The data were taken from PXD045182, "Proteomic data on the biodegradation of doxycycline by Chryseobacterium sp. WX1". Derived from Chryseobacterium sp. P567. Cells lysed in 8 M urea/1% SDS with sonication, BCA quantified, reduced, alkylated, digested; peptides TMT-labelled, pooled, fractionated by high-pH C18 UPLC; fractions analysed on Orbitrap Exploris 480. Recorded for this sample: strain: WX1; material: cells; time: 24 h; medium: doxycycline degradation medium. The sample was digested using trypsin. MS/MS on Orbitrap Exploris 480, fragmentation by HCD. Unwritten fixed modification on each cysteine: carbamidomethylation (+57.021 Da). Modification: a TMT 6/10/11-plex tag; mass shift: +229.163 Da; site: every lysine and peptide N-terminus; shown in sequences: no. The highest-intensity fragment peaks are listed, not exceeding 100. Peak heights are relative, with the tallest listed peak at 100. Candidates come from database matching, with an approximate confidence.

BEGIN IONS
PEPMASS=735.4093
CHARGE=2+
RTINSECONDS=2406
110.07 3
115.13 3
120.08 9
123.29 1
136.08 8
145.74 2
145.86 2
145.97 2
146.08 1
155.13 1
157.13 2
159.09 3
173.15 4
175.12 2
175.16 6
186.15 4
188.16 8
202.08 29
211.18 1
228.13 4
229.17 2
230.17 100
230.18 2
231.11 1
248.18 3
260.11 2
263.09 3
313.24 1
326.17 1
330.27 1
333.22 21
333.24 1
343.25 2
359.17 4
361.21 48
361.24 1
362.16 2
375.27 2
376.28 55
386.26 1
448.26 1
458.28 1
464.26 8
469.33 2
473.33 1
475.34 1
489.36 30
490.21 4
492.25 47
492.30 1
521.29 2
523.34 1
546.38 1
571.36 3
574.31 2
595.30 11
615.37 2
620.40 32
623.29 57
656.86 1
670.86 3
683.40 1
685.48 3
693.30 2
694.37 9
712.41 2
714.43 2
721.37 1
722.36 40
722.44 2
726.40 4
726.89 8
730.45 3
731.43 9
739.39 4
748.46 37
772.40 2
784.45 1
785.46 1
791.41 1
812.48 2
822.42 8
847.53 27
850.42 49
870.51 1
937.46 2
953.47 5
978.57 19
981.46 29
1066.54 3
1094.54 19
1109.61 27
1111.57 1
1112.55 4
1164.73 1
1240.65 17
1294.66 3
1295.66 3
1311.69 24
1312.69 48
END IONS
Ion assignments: 376.28: y1 +K, 489.36: y2 +L, 620.40: y3 +M, 748.46: y4 +Q, 847.53: y5 +V, 978.57: y6 +M, 1109.61: y7 +M, 361.21: b1 +M, 492.25: b2 +M, 623.29: b3 +M, 722.36: b4 +V, 850.42: b5 +Q, 981.46: b6 +M, 1094.54: b7 +L, 730.45: y4-H2O, 731.43: y4-NH3, 333.22: a1, 464.26: a2, 595.30: a3, 694.37: a4, 822.42: a5, 953.47: a6, 726.40: p-H2O 2+, 726.89: p-NH3 2+, 228.13: int. VQ, 231.11: int. MV, 260.11: int. QM, 263.09: int. MM, 359.17: int. MVQ, 362.16: int. MMV, 490.21: int. MMVQ, 230.17: intact tag
Sequence: MMMVQMLK (prob. 99%)
Modifications: only the fixed ones
Elemental formula: C58[13C]8H118N12[15N]2O14S4
Monoisotopic mass: 1468.8044 Da
Explained intensity: 73%
From protein: Aminopeptidase N (EU348_04220, A0A411DJC4)
Precursor neutral mass: 1468.804 Da
Order not fixed by the main ion series: none